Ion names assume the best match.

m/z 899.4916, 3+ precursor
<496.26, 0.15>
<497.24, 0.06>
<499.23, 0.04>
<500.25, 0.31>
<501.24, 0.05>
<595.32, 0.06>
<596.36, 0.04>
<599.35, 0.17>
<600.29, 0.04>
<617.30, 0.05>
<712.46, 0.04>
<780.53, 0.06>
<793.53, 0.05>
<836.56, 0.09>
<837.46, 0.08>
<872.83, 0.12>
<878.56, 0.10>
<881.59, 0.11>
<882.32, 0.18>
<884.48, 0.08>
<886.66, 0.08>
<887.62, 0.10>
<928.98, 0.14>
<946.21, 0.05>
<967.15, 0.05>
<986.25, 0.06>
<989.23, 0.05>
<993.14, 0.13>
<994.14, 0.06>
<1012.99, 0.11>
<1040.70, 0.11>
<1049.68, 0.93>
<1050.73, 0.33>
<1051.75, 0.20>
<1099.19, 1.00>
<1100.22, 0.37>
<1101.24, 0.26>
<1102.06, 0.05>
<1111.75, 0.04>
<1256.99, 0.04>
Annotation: 500.25 is y4, 599.35 is y5 +V, 712.46 is y6 +L, 617.30 is b6, 882.32 is b9 +PPA, 780.53 is b15^2+, 928.98 is b18^2+ +ILA, 993.14 is b19^2+ +Q, 1049.68 is b20^2+ +L, 1099.19 is b21^2+ +V, 1256.99 is b24^2+ +PFA, 793.53 is b8-H2O, 884.48 is b17-H2O^2+, 1040.70 is y19^2+ or b20-H2O^2+, 501.24 is y4 isotope, 600.29 is y5 isotope
Sequences that fit:
1. LLSTDSPPASGLYQEILAQLVPFAR(+10) [weak]
Neutral mass: 2695.453 Da

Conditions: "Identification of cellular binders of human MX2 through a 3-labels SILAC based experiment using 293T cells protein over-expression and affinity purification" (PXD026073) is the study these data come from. The origin of the sample is Homo sapiens. Recorded for this sample: strain: 293T; material: cell lysate; extract: streptavidin affinity purification. Proteins were digested with trypsin. Measurements were performed with LTQ Orbitrap Velos as the instrument. Fragment tolerance: 0.5 m/z.